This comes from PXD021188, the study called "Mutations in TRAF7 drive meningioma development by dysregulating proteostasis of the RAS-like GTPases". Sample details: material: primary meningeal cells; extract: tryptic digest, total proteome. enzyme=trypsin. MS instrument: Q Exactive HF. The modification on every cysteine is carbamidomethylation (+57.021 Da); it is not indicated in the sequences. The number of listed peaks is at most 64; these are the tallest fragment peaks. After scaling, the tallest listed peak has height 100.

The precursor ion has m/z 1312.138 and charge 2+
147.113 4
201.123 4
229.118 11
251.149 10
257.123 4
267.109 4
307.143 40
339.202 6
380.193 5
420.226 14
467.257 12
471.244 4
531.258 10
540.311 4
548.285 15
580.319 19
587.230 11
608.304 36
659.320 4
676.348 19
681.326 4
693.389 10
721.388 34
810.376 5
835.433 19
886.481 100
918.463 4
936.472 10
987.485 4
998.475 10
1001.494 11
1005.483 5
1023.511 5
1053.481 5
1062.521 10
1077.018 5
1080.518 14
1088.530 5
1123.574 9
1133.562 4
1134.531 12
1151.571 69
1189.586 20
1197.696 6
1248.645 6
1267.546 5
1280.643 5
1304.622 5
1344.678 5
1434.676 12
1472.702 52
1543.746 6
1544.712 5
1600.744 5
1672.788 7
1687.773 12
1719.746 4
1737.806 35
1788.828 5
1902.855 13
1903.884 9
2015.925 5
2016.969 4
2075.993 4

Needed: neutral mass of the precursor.
From (m/z − 1.00728) × 2 we get 2622.261 Da.

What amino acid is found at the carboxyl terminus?
K, that is, lysine.

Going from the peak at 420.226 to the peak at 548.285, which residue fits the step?
The peaks are 128.059 apart, matching glutamine (Q) with residue mass 128.059.

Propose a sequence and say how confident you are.
DIIEHLNTSGAPADTSDPLQQICK
Estimated probability: 0.99

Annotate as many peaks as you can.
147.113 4 y1
201.123 4 a2
229.118 11 b2
251.149 10 internal HL
257.123 4 internal QQ
267.109 4 internal EH
307.143 40 y2
339.202 6 internal PLQ
380.193 5 internal IEH
420.226 14 y3
467.257 12 internal PLQQ
471.244 4 b4
531.258 10 y4-NH3
540.311 4 ?
548.285 15 y4
580.319 19 ?
587.230 11 internal PADTSD
608.304 36 b5
659.320 4 y5-NH3
676.348 19 y5
681.326 4 ?
693.389 10 a6
721.388 34 b6
810.376 5 ?
835.433 19 b7
886.481 100 y7
918.463 4 b8-H2O
936.472 10 b8
987.485 4 ?
998.475 10 ?
1001.494 11 y8
1005.483 5 b9-H2O
1023.511 5 b9
1053.481 5 ?
1062.521 10 b10-H2O
1077.018 5 y20(2+)
1080.518 14 b10
1088.530 5 y9
1123.574 9 a11
1133.562 4 b11-H2O
1134.531 12 b11-NH3
1151.571 69 b11
1189.586 20 y10
1197.696 6 ?
1248.645 6 b12
1267.546 5 ?
1280.643 5 ?
1304.622 5 y11
1344.678 5 ?
1434.676 12 b14
1472.702 52 y13
1543.746 6 y14
1544.712 5 ?
1600.744 5 y15
1672.788 7 ?
1687.773 12 y16
1719.746 4 ?
1737.806 35 b17
1788.828 5 y17
1902.855 13 y18
1903.884 9 ?
2015.925 5 ?
2016.969 4 ?
2075.993 4 b20

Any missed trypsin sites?
None were missed.

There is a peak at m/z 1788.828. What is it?
m/z 1788.828 is labelled y17, which refers to the last 17 residues (TSGAPADTSDPLQQICK), charge 1+.

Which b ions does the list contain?
b2, b4, b5, b6, b7, b8, b9, b10, b11, b12, b14, b17 and b20.

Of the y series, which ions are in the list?
y1, y2, y3, y4, y5, y7, y8, y9, y10, y11, y13, y14, y15, y16, y17, y18 and y20.